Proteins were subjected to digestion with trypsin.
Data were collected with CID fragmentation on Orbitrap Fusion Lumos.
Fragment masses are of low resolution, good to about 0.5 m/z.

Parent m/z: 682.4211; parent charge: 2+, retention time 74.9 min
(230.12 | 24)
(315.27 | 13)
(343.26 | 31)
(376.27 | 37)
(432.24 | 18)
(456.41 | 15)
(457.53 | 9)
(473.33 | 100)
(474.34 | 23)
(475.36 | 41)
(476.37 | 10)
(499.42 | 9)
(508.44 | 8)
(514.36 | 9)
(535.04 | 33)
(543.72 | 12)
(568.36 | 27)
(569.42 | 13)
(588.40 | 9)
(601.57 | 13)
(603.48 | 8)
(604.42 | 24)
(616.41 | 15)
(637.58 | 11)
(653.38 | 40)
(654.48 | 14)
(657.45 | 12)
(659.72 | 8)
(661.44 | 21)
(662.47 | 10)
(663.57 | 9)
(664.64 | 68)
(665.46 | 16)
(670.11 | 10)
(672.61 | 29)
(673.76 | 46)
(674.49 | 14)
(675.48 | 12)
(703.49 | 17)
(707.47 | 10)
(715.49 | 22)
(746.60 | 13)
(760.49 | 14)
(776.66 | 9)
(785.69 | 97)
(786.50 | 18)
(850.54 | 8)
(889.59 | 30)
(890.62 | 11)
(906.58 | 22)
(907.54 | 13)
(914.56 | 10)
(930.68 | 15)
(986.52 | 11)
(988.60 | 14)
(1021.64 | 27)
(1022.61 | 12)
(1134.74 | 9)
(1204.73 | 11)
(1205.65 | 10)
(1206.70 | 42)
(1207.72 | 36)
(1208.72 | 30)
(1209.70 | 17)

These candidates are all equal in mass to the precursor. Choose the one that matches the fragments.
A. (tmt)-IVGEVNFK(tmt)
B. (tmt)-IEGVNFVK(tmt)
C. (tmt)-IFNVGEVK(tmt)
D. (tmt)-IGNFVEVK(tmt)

(D)

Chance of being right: 98%
What each peak is: 315.27 is a1, 343.26 is b1, 376.27 is y1, 475.36 is y2, 476.37 is y2 M+1, 514.36 is b3, 604.42 is y3, 661.44 is b4, 662.47 is b4 M+1, 673.76 is p-H2O++, 703.49 is y4, 760.49 is b5, 850.54 is y5, 889.59 is b6, 890.62 is b6 M+1, 988.60 is b7, 1021.64 is y7, 1022.61 is y7 M+1